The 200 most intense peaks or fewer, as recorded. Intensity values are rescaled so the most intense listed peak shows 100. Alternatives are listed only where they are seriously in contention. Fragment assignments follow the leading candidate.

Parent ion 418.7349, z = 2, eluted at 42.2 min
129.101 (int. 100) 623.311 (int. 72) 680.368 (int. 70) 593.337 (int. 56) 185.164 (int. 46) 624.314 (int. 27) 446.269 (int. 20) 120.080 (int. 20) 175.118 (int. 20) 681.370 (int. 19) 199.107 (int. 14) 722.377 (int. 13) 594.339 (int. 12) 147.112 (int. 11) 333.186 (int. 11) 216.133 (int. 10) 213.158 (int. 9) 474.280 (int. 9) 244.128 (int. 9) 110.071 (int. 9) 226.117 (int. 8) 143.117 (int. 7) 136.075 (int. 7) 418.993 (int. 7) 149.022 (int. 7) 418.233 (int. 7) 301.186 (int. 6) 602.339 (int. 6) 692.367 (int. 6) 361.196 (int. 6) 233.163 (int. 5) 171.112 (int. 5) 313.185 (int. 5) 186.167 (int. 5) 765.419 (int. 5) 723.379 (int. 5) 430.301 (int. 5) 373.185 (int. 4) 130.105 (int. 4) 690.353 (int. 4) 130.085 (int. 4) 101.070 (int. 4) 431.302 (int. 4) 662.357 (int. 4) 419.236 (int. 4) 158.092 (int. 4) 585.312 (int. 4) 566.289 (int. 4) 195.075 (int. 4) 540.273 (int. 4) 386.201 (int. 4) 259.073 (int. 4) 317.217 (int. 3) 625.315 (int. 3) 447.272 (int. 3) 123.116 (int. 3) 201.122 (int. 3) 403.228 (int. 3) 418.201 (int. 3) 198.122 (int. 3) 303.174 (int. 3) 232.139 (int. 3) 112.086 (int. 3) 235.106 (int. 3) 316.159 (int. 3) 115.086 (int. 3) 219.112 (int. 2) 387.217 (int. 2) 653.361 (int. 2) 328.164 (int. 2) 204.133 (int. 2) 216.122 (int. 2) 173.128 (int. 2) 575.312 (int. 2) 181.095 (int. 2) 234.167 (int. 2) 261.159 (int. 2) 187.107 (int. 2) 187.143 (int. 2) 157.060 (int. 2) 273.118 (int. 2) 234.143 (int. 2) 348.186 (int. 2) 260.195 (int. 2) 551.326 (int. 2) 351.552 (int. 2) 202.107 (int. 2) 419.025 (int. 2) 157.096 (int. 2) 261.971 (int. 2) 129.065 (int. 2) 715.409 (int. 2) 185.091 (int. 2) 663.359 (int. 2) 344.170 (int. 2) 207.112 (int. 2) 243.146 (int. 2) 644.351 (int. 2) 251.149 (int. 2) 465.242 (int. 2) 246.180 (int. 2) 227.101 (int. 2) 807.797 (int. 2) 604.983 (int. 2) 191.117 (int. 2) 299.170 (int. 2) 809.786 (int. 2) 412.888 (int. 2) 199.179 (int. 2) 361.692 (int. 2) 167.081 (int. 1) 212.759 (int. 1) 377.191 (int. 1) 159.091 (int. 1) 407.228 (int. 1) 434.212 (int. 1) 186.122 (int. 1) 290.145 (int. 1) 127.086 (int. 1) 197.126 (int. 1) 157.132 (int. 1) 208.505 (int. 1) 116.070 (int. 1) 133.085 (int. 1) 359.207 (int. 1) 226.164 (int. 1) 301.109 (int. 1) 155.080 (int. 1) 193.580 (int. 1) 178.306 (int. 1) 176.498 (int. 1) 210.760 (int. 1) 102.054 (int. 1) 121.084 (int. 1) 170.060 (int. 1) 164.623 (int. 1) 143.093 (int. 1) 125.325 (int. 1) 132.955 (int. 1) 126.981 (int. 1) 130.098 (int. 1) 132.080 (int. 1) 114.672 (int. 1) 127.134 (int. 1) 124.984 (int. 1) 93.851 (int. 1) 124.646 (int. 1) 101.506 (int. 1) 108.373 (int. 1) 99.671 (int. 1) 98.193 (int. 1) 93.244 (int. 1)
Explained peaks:
y1	175.118
y2	232.139
y3	333.186
y4	446.269
y5	593.337
y6	680.368
b1	157.096
b2	244.128
y1-NH3	158.092
y3-NH3	316.159
b2-H2O	226.117
b3-H2O	373.185
a1	129.101
a2	216.133
internal SF-CO	207.112
internal FL-CO	233.163
internal SF	235.106
internal FL	261.159
Imm-R-NH3	112.086
Imm-F	120.080
Imm-F 13C	121.084
a1 13C	130.105
internal FL-CO 13C	234.167
y4 13C	447.272
y5 13C	594.339
y6 13C	681.370
Top hit: (cam)-VSFLTGR, probability 85%
Calculated monoisotopic mass: 835.4552 Da
Precursor mass error: +0.1 ppm
Matched intensity: 45%
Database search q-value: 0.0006
Stretches of unproven order: none

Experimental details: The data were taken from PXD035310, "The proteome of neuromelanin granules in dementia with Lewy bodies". Sampled organism(s): Homo sapiens. For digestion, trypsin was used. The spectra come from Orbitrap Fusion Lumos, and fragmentation was by HCD.